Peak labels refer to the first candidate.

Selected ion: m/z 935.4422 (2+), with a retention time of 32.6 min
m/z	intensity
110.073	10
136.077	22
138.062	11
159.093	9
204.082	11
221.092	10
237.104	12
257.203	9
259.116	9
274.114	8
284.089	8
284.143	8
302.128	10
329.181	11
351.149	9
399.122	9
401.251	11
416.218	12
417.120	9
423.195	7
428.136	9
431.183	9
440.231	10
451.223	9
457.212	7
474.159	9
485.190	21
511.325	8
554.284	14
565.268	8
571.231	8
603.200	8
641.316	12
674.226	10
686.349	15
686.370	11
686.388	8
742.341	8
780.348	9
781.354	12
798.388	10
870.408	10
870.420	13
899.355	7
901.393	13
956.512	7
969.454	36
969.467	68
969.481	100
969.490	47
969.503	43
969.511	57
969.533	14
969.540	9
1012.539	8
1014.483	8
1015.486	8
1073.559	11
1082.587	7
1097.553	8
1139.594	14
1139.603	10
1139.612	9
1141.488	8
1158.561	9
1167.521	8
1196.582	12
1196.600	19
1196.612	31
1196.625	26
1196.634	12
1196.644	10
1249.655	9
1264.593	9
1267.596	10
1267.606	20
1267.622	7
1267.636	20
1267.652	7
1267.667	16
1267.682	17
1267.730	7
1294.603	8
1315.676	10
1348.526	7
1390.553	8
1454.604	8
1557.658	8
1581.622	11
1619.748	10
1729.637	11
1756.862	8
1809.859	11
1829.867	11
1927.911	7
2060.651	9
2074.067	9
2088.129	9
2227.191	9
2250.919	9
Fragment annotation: {"y4": 329.181, "y5 +S": 416.218, "y8 +GGR": 686.349, "y10 +PW": 969.490, "y11 +L": 1082.587, "y12 +G": 1139.594, "y13 +G": 1196.612, "y14 +A": 1267.652, "b4": 417.120, "b5 +W": 603.200, "y14-H2O": 1249.655, "b3-H2O": 284.089, "b4-H2O": 399.122, "W immonium": 159.093}
Plausible peptides:
1. DGEDWAGGLPWGGRSPGGV (probable)
PTMs: none | Molecular formula: C82H116N24O27 | Monoisotopic mass: 1868.8442 Da | Precursor mass error: +13.7 ppm | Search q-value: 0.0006 | Measured neutral mass: 1868.870 Da | Order not shown by the fragments: D1-D4, P10-W11, G12-R14, P16-V19

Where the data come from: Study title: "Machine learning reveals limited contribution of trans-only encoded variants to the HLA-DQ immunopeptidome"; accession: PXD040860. The specimen is from Homo sapiens. Sample conditions: run type: fraction series; strain: IHW09090; material: HLA-homozygous B lymphoblastoid cells; medium: RPMI with 15% fetal bovine serum and sodium pyruvate; extract: HLA-DQ-bound peptides (SPVL3 antibody affinity eluate); fraction: RP-HPLC fraction 23. Undigested sample; no protease applied. Measurements were performed with TripleTOF 5600 as the instrument.